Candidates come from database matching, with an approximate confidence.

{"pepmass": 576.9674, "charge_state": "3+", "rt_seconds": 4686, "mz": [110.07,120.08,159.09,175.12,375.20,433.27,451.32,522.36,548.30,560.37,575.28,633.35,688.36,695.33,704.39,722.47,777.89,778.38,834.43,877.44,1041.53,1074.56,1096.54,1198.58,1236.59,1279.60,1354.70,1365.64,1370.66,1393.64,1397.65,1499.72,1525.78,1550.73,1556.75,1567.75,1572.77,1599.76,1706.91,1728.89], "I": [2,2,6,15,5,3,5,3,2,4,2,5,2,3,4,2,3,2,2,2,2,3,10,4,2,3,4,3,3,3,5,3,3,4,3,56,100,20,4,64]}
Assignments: none made
Likeliest peptide: no reliable match
Neutral mass: 1727.880 Da

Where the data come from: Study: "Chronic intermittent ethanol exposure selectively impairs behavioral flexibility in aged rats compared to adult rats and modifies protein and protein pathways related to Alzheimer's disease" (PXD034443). The sample derives from Rattus norvegicus. Conditions of this sample: material: hippocampus; time: young adult (8 weeks old at start); tmt mix: ethanol gavage and water gavage rats; fraction: 18. The proteins were cleaved with trypsin. Tandem mass spectra were obtained on Q Exactive HF.